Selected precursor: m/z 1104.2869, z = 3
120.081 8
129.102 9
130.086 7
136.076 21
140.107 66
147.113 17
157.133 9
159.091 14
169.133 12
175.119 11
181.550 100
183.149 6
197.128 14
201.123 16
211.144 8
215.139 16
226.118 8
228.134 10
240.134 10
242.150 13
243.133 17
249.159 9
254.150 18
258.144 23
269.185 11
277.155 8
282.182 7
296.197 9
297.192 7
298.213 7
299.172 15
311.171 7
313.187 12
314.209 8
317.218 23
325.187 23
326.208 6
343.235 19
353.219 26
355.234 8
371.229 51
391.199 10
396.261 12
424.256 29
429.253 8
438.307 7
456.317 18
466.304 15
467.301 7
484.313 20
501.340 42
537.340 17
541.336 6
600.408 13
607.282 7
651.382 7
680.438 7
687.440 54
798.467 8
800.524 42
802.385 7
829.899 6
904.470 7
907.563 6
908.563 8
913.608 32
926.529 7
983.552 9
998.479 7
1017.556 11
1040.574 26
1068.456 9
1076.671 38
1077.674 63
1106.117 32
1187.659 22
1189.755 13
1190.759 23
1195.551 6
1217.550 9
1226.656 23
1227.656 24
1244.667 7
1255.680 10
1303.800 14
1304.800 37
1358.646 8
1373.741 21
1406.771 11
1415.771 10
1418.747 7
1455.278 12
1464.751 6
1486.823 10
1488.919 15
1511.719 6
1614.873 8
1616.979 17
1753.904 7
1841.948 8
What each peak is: y1-H2O (129.102), y1-NH3 (130.086), Imm-Y (136.076), y1 (147.113), b2 (201.123), VGA internal (228.134), SLG-H2O internal (240.134), PVG internal (254.150), SLG internal (258.144), b3-H2O (296.197), GAK[Propionyl] internal (313.187), b3 (314.209), y3 (317.218), PVGA internal (325.187), a4 (343.235), b4-H2O (353.219), K[Propionyl]GI internal (355.234), b4 (371.229), NLY internal (391.199), PVGAV internal (424.256), a5 (456.317), b5-H2O (466.304), b5 (484.313), y4 (501.340), PVGAVI internal (537.340), y5 (600.408), b7 (680.438), y6 (687.440), y7 (800.524), b10 (907.563), y8 (913.608), y9 (1076.671), y10 (1189.755), y11 (1303.800)
Proposed sequence: ISLGLPVGAVINC[Carbamidomethyl]ADNTGAK[Propionyl]NLYIISVK[Propionyl]GIK [probable]
Modifications: carbamidomethylation on C13, propionylation on K20 and propionylation on K28; Chemical formula: C149H252N38O44S; Calculated monoisotopic mass: 3309.8370 Da; Cleavages seen: 16 of 30; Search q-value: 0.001; From protein: Large ribosomal subunit protein uL14 (RPL23, P62829); Position in protein: 16-46; Measured neutral mass: 3309.839 Da

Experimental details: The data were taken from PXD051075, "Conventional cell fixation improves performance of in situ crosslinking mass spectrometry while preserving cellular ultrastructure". Species in the dataset: Escherichia coli and Homo sapiens. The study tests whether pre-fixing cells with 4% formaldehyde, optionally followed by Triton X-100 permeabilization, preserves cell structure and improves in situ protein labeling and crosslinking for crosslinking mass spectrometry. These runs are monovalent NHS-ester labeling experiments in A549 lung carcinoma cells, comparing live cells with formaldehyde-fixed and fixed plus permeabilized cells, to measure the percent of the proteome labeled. Experimental condition: strain: A549; material: cells; treatment: 4% formaldehyde fixation; dose: 1 mM labeling reagent; time: 30 min labeling; medium: Ham's F-12K with 10% FBS. The protease here was trypsin. Acquired on Orbitrap Eclipse with HCD.